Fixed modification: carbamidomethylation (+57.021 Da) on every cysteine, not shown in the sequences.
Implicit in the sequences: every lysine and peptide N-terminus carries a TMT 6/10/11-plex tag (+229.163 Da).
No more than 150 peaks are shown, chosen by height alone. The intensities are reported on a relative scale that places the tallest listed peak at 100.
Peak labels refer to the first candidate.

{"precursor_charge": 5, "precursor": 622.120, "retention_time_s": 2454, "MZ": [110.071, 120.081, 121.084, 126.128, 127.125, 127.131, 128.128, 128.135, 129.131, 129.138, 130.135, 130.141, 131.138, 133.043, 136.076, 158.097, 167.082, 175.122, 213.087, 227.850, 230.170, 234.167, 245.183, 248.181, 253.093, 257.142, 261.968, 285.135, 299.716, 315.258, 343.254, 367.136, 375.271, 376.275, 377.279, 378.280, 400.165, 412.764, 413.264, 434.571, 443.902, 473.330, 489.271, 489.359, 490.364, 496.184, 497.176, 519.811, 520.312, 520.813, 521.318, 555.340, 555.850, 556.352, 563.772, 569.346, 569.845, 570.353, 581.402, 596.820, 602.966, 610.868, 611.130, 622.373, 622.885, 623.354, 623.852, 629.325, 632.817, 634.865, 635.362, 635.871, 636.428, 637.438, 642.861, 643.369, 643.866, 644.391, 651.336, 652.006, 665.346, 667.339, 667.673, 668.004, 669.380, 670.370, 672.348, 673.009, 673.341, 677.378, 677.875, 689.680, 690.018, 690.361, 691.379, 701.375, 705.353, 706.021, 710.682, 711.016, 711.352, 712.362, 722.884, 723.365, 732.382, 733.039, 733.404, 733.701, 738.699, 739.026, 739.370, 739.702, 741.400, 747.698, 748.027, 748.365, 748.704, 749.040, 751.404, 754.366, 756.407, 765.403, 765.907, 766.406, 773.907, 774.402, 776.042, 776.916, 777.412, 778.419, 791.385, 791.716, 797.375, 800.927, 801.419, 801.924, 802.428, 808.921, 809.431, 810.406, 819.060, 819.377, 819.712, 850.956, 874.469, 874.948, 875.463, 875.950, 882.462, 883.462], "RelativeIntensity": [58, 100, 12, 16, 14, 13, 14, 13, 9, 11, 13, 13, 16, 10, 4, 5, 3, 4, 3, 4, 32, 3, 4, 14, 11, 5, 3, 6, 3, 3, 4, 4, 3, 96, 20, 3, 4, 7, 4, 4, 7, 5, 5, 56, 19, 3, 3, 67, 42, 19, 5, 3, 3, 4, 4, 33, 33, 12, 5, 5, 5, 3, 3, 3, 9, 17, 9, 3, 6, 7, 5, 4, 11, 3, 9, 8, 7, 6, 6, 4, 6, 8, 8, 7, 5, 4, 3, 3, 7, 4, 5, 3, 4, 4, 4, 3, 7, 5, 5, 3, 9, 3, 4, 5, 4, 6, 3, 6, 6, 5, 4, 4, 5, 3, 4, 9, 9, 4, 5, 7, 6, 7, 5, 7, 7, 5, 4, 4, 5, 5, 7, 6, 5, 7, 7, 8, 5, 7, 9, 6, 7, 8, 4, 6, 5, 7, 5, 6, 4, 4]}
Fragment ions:
mz,ion
110.071,immonium H
120.081,immonium F
121.084,immonium F 13C
126.128,tag reporter
127.125,tag reporter
127.131,tag reporter
128.128,tag reporter
128.135,tag reporter
129.131,tag reporter
129.138,tag reporter
130.135,tag reporter
130.141,tag reporter
131.138,tag reporter
133.043,immonium C(cam)
213.087,int. ET[-18.0106]
230.170,cleaved tag
245.183,y2^2+
253.093,int. HD
257.142,int. FH-28
285.135,int. FH
299.716,b3^2+
315.258,a1
343.254,b1
367.136,int. HDN
376.275,y1
377.279,y1 13C
378.280,y1 13C2
412.764,b5^2+
413.264,b5^2+ 13C
489.359,y2
490.364,y2 13C
519.811,b7^2+
520.312,b7^2+ 13C
520.813,b7^2+ 13C2
521.318,b7^2+ 13C3
569.346,b8^2+
569.845,b8^2+ 13C
581.402,b3-17
636.428,y3
642.861,b9^2+
643.369,b9^2+ 13C
643.866,b9^2+ 13C2
672.348,y9^2+
710.682,b16^3+
711.016,b16^3+ 13C
722.884,b10^2+
808.921,b12^2+
882.462,b13^2+
Suggested sequence: LVRPEVDVM[+15.9949]CTAFHDNEET[-18.0106]FLK (confidence 25%) / LVRPEVDVM[+15.9949]CTAFHDNEE[-18.0106]TFLK (confidence 20%) / LVRPEVDVM[+15.9949]CTAFHDNE[-18.0106]ETFLK (confidence 20%) / LVRPEVDVM[+15.9949]CTAFHD[-18.0106]NEETFLK (confidence 20%)
The doubt is over which residue is modified.
Source protein: Albumin (ALB, P02768)
Protein's organism: Homo sapiens
Neutral mass: 3105.564 Da

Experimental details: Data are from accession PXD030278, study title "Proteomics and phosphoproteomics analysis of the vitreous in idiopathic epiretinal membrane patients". Sample organism: Homo sapiens. Recorded for this sample: material: vitreous humor. Peptides were produced with trypsin as the protease. Fragmentation was carried out by HCD, with Orbitrap Exploris 480 as the instrument.